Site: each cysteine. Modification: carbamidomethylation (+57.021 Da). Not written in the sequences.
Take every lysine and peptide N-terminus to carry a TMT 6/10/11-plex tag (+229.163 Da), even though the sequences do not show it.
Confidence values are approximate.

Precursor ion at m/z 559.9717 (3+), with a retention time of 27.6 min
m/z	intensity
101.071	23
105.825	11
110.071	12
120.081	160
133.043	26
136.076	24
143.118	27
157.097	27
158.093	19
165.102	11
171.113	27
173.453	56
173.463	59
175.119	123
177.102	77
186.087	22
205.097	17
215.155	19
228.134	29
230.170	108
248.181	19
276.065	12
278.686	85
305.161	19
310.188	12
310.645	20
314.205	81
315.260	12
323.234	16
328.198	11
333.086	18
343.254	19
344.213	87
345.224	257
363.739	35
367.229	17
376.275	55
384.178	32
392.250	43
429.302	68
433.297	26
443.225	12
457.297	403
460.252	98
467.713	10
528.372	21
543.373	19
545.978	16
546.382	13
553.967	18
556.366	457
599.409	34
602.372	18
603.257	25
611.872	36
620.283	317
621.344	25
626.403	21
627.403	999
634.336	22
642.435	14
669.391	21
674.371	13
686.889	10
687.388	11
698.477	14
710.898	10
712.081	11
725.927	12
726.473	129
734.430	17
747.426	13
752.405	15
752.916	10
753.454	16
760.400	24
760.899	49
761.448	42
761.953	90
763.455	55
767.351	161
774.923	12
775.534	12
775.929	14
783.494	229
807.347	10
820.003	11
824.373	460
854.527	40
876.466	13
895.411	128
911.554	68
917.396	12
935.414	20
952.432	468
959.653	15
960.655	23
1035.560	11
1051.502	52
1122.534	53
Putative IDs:
  NIVAVGAGFCDGLR, confident, 99%
Monoisotopic mass: 1676.8871 Da; Error: +3.7 ppm; Share of listed intensity explained: 79%; Bond coverage: 12 of 13; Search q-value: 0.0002; Residues the ladder does not order: G12-L13
Fragment annotation: 627.403 b4, 952.432 y9, 824.373 y7, 556.366 b3, 457.297 b2, 620.283 y5, 345.224 y3, 783.494 b6, 767.351 y6, 120.081 imm. F, 726.473 b5, 895.411 y8, 175.119 y1, 230.170 whole tag, 460.252 y4, 344.213 b1, 177.102 int. GF-CO, 429.302 a2, 911.554 b8, 1122.534 y11, 1051.502 y10, 854.527 b7, 599.409 a4, 384.178 y6²⁺, 228.134 int. AVG, 143.118 int. VA-CO, 171.113 int. VA, 157.097 int. VG, 133.043 imm. C(cam), 603.257 y5-NH3, 186.087 int. GAG, 528.372 a3, 310.645 y5²⁺, 158.093 y1-NH3, 333.086 int. CDG, 553.967 parent-H2O³⁺, 205.097 int. GF, 698.477 a5, 276.065 int. CD, 443.225 y4-NH3, 328.198 y3-NH3, 467.713 y9-H2O²⁺, 807.347 y7-NH3

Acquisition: Origin (species): Homo sapiens. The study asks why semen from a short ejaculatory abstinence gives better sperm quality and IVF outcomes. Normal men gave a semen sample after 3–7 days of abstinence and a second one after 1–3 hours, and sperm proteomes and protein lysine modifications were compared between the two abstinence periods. Sample details: material: sperm from semen; clinical group: normal. Digest: trypsin. The measurements used Orbitrap Fusion as the mass spectrometer and HCD for fragmentation.